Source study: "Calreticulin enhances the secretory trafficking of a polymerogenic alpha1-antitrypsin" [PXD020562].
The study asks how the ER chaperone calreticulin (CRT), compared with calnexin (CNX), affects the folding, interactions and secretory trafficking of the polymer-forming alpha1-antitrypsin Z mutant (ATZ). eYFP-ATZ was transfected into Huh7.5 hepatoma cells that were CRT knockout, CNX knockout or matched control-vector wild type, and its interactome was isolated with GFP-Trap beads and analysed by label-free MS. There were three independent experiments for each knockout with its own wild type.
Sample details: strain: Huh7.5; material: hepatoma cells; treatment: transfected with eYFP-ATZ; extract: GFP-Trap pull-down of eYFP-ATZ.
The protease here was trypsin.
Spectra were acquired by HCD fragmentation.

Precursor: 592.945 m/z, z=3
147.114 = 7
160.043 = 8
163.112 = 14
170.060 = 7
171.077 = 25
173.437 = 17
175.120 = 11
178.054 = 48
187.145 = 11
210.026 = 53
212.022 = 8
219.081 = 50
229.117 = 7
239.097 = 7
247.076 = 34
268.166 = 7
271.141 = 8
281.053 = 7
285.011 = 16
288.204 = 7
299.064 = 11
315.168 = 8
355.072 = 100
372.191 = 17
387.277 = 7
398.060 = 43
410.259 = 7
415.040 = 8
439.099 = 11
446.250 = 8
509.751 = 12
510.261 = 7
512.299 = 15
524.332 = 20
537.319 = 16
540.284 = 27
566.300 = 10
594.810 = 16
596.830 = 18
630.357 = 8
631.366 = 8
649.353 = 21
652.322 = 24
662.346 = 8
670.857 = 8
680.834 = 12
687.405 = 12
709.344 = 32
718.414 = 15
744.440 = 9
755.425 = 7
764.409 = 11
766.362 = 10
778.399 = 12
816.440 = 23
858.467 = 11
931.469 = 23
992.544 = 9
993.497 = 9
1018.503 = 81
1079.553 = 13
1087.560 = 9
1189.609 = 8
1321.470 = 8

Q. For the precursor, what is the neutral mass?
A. Mass (neutral) 1775.813 Da, computed as (m/z − 1.00728) × 3.

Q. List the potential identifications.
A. {"DMLGGN(deam)GISDEYHVIR": "99%"}

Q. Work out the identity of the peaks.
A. 175.120 -> y1; 288.204 -> y2; 387.277 -> y3; 524.332 -> y4; 687.405 -> y5; 816.440 -> y6; 931.469 -> y7; 1018.503 -> y8; 509.751 -> y8 2+; 566.300 -> y9 2+; 594.810 -> y10 2+; 652.322 -> y11 2+; 680.834 -> y12 2+; 709.344 -> y13 2+; 247.076 -> b2; 219.081 -> a2